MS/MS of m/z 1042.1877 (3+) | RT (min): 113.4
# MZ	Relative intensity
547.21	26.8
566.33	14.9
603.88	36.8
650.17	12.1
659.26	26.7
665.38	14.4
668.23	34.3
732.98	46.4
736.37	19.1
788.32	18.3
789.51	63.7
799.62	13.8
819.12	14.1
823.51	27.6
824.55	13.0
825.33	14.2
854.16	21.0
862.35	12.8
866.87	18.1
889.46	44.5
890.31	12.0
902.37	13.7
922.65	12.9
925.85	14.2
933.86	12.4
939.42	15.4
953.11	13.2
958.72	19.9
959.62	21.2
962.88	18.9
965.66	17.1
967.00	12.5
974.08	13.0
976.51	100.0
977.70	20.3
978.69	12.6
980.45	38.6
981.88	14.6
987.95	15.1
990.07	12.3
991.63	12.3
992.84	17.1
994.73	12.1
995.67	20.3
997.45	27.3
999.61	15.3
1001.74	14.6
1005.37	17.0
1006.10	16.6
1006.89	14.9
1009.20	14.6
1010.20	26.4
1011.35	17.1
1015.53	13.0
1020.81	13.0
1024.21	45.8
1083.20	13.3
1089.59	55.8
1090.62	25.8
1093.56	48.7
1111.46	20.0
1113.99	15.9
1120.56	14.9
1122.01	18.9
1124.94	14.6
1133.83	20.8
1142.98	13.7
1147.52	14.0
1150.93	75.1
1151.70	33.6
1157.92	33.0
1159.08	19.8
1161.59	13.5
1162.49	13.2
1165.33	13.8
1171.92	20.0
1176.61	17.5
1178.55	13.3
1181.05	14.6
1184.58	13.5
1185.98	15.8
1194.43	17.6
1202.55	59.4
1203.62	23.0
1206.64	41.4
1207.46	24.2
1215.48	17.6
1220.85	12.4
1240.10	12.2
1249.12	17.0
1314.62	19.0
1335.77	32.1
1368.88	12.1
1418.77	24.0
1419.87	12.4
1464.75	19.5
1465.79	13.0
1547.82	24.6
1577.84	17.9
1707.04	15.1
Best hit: [TMTpro]-SVSASEDLLEEIESELLSTEFAEHR
Match confidence: 0.99
PTMs: a TMTpro tag on the N-terminus | Formula: C128[13C]7H215N31[15N]2O51 | Calculated monoisotopic mass: 3123.5420 Da | Error: -0.2 ppm | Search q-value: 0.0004 | Protein match: Coiled-coil domain-containing protein 186 (CCDC186, Q7Z3E2) | Taxon: Homo sapiens
Ions assigned: 788.32 y6, 889.46 y7 +T, 976.51 y8 +S, 1089.59 y9 +L, 1202.55 y10 +L, 1418.77 y12 +SE, 1547.82 y13 +E, 736.37 b5, 980.45 b7 +ED, 1093.56 b8 +L, 1206.64 b9 +L, 603.88 b9^2, 1335.77 b10 +E, 1464.75 b11 +E, 732.98 b11^2, 1577.84 b12 +I, 789.51 b12^2, 854.16 b13^2 +E, 890.31 y7 13C, 977.70 y8 13C, 1090.62 y9 13C, 1203.62 y10 13C, 1207.46 b9 13C, 1419.87 y12 13C, 1465.79 b11 13C

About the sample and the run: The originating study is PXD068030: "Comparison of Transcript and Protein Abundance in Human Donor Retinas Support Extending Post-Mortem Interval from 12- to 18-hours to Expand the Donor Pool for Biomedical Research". Material from Homo sapiens was analysed. The study tested whether extending the post-mortem interval from 12 to 18 hours changes transcript and protein abundance in human donor retinas. Paired eyes from 7 donors were used: the right eye retina was preserved at 12 hours and the left eye at 18 hours. Proteins were measured by TMTpro 16-plex quantitative proteomics, with all samples in one multiplex split into high-pH fractions. The peptides come from proteins digested with trypsin. Instrument: Orbitrap Eclipse; fragmentation: CID. Expect fragment mass errors of up to 0.5 m/z.